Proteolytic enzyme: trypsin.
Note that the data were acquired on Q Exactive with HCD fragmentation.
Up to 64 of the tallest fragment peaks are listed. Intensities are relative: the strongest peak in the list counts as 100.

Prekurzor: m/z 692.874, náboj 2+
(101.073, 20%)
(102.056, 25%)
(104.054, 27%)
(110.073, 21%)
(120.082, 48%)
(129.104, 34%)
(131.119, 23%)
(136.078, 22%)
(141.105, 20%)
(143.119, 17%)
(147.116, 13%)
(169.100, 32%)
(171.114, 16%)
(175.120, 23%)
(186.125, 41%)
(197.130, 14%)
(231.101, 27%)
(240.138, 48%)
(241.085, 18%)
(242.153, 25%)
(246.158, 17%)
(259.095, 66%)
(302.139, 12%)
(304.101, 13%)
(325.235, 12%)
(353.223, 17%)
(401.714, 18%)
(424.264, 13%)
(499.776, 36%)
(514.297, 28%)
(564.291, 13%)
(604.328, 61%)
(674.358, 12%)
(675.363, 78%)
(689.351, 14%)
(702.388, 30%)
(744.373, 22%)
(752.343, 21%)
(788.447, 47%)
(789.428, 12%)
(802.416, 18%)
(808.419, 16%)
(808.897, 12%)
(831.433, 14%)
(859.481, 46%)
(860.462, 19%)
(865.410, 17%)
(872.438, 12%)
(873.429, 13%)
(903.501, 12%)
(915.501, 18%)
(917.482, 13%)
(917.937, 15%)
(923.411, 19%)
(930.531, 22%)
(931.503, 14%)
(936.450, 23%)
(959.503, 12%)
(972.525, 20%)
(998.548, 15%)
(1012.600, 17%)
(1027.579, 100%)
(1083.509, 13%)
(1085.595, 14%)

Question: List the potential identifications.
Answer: EEVPAAIAPFQGR, confident

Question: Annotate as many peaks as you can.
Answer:
y1 +R: 175.120
y5: 604.328
y6 +A: 675.363
y7 +I: 788.447
y8 +A: 859.481
y9 +A: 930.531
y10 +P: 1027.579
y10++: 514.297
b2 +EE: 259.095
b2-H2O: 241.085
b9-H2O: 860.462
a1: 102.056
a2: 231.101
internal-PAA: 240.138
internal-PAAI: 353.223
imm. Q: 101.073
imm. F: 120.082

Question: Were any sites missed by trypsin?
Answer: Count: 0.